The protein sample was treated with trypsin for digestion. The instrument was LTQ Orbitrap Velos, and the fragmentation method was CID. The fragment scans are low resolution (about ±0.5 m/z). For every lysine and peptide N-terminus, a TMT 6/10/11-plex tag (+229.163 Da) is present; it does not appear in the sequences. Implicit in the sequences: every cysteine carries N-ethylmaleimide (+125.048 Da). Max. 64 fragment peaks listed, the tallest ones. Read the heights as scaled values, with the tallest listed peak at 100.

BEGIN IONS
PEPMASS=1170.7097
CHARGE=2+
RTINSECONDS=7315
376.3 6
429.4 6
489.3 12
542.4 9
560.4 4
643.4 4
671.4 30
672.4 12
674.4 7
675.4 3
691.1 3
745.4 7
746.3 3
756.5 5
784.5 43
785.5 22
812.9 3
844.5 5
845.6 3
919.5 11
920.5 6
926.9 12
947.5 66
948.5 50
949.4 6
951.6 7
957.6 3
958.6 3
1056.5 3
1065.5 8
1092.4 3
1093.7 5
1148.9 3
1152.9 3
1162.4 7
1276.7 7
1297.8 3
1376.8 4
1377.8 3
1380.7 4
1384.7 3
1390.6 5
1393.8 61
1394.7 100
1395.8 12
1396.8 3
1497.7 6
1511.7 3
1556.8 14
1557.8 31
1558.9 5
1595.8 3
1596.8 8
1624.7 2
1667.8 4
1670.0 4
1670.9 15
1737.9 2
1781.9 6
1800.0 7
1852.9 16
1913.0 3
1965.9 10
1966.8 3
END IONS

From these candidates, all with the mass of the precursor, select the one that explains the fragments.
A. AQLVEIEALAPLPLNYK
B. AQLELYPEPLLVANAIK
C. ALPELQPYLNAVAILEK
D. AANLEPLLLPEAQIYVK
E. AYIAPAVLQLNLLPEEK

B (AQLELYPEPLLVANAIK). Number of matched b and y ions: 4 for A, 16 for B, 1 for C, 2 for D and 5 for E.

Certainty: very high, 99%
Ions assigned: y(1) +K 376.3, y(2) +I 489.3, y(3) +A 560.4, y(4) +N 674.4, y(5) +A 745.4, y(6) +V 844.5, y(7) +L 957.6, y(11) 1393.8, y(12) +Y 1556.8, y(13) +L 1670.0, b(4) 671.4, b(5) +L 784.5, b(6) +Y 947.5, b(12) 1595.8, y(11)-NH3 1376.8, a(4) 643.4, a(5) 756.5, a(6) 919.5, b(3) or y(3)-H2O 542.4, b(4) isotope 672.4, y(4) isotope 675.4, y(5) isotope 746.3, b(5) isotope 785.5, y(6) isotope 845.6, b(6) isotope 948.5, y(11)-NH3 isotope 1377.8